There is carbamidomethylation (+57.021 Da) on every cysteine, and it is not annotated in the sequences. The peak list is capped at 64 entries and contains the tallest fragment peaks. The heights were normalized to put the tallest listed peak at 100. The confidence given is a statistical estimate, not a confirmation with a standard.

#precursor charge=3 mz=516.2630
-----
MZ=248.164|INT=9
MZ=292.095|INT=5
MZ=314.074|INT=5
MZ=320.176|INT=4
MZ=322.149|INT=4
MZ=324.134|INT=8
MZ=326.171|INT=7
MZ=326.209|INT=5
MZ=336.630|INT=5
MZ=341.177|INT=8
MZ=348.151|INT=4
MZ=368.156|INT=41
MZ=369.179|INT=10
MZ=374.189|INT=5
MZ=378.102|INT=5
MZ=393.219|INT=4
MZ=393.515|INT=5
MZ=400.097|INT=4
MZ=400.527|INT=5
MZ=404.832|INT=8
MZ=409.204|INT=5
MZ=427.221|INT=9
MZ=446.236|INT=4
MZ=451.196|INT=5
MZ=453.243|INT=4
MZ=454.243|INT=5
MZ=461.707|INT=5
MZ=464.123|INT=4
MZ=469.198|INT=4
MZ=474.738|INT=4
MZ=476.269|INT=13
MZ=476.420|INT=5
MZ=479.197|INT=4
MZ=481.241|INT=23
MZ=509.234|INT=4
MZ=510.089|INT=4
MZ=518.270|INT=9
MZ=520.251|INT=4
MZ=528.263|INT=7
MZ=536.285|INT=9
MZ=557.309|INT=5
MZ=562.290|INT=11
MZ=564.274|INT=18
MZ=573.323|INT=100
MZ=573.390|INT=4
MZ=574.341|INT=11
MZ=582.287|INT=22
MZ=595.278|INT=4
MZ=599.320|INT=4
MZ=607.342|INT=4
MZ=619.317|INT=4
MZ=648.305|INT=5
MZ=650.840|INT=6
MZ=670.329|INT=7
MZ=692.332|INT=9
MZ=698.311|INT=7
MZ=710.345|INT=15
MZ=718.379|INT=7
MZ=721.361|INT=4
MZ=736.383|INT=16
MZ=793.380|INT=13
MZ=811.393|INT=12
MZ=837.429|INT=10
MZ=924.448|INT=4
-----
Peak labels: 248.16 y2 +TK, 476.27 y4 +DI, 573.32 y5 +P, 736.38 y6 +Y, 837.43 y7 +T, 368.16 b3 +TEH, 481.24 b4 +I, 582.29 b5 +T, 710.35 b6 +Q, 811.39 b7 +T, 718.38 y6-18, 474.74 y8-17^2+, 564.27 b5-18, 692.33 b6-18, 793.38 b7-18, 453.24 a4, 326.17 int(PDI), 427.22 int(PDIT)
Candidates, best first:
1. TEHITQTYPDITK	high, 99%
Mods: none; Elemental formula: C68H107N17O24; Theoretical neutral mass: 1545.7675 Da; Precursor error: -0.2 ppm; Explained intensity: 57%; Cleavages seen: 8 of 12; Observed mass: 1545.767 Da

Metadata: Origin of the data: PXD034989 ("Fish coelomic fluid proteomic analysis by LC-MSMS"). The digesting enzyme was trypsin. Mass spectrometer used: timsTOF Pro.